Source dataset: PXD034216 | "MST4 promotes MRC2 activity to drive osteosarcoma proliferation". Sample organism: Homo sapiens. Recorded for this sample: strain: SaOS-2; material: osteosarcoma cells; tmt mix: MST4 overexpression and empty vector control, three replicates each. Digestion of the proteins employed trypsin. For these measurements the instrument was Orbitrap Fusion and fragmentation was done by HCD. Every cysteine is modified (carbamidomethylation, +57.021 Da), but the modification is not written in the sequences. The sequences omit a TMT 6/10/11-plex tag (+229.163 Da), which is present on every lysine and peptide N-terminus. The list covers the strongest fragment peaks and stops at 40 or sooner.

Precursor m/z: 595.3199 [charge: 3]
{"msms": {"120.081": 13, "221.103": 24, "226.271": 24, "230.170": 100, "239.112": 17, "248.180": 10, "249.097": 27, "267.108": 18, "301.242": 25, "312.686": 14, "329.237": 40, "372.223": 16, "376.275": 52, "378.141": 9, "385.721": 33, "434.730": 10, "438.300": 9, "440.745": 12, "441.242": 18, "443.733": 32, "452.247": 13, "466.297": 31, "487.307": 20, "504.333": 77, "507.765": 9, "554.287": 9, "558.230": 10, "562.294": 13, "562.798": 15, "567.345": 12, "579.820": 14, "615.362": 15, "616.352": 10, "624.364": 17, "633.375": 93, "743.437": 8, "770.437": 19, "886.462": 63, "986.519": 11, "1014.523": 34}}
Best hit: VHTGFDQHEQK
P(correct): 0.99
Mods: only the fixed ones
Molecular formula: C73[13C]8H124N20[15N]2O23
Precursor error: -2.2 ppm
Intensity explained: 86%
Backbone bonds with an ion: 9 of 10
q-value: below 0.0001
From protein: Serine/threonine-protein kinase PAK 4 (PAK4, O96013)
Protein positions: 21-31
Observed mass: 1782.938 Da
Stretches of unproven order: F5-D6
Peak annotations: 376.28 = y1, 504.33 = y2, 633.38 = y3, 770.44 = y4, 385.72 = y4(2+), 329.24 = b1, 466.30 = b2, 567.35 = b3, 624.36 = b4, 312.69 = b4(2+), 886.46 = b6, 443.73 = b6(2+), 1014.52 = b7, 507.77 = b7(2+), 487.31 = y2-17, 615.36 = y3-18, 616.35 = y3-17, 440.75 = y5-18(2+), 441.24 = y5-17(2+), 434.73 = b6-18(2+), 301.24 = a1, 438.30 = a2, 986.52 = a7, 221.10 = internal-HT-18, 239.11 = internal-HT, 249.10 = internal-HE-18, 267.11 = internal-HE, 120.08 = imm F, 230.17 = cleaved tag